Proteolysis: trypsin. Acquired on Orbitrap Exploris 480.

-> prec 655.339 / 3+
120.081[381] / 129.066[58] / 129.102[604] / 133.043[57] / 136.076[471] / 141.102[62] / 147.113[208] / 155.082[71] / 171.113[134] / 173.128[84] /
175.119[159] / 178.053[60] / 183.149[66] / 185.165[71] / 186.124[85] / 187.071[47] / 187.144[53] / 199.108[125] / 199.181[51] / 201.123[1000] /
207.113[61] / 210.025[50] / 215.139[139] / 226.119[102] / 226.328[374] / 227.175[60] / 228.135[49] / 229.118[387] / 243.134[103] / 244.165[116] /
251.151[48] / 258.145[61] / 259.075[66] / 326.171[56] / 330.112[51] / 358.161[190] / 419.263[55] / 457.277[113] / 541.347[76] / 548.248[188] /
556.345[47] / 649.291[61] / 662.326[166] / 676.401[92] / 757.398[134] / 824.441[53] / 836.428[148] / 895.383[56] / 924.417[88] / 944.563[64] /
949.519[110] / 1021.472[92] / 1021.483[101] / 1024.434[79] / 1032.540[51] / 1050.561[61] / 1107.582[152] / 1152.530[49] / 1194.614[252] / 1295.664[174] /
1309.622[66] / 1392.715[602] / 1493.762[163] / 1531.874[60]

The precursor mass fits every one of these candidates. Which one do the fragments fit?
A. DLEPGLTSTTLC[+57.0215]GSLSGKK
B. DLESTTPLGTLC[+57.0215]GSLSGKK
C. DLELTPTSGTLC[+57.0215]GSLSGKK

Option C: DLELTPTSGTLC[+57.0215]GSLSGKK. Matched ions (b and y): 8 for A, 9 for B and 13 for C.

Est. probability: 99%
Ion assignments:
147.113  y1 +K
419.263  y4 +SGK
676.401  y7 +GSL
836.428  y8 +C[+57.0215]
949.519  y9 +L
1050.561  y10 +T
1107.582  y11 +G
1194.614  y12 +S
1295.664  y13 +T
1392.715  y14 +P
1493.762  y15 +T
229.118  b2 +DL
358.161  b3 +E
129.102  y1-H2O
201.123  a2
171.113  TP-CO internal
186.124  GK internal
187.144  LT-CO internal
199.108  TP internal
215.139  LT internal
243.134  LE internal
258.145  GSL internal
133.043  Imm-C(cam)